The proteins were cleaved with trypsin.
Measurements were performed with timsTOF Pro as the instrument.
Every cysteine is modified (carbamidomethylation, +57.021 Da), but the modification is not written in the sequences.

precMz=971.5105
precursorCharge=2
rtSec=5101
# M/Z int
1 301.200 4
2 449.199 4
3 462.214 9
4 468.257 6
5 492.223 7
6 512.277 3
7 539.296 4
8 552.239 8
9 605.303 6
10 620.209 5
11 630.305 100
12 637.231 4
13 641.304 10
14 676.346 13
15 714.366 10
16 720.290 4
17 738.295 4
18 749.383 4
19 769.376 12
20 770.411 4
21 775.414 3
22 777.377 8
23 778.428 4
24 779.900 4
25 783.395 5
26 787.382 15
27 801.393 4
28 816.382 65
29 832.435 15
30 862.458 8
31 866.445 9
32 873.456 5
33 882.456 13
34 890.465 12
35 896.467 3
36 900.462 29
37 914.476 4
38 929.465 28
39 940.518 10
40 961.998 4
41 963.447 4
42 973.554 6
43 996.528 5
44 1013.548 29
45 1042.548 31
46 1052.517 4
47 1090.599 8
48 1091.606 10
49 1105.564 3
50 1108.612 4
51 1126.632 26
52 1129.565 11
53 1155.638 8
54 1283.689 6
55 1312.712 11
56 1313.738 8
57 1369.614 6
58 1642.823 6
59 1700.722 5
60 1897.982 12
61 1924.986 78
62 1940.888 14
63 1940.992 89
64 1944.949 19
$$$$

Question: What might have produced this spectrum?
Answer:
#1 VSLTEEQLLLWPADAEK	99%

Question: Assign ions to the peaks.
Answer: 462.214 = y4, 630.305 = y6, 816.382 = y7, 929.465 = y8, 1042.548 = y9, 1155.638 = y10, 1283.689 = y11, 1642.823 = y14, 787.382 = b7, 900.462 = b8, 1013.548 = b9, 1126.632 = b10, 1312.712 = b11, 512.277 = b5-H2O, 641.304 = b6-H2O, 769.376 = b7-H2O, 882.456 = b8-H2O, 996.528 = b9-NH3, 1108.612 = b10-H2O, 468.257 = internal LWPA

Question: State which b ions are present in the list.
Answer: b7, b8, b9, b10 and b11.

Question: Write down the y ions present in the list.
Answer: y4, y6, y7, y8, y9, y10, y11 and y14.

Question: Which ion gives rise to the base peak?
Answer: Ion: y6. m/z: 630.305. Corresponds to the last 6 residues (PADAEK), charge 1+.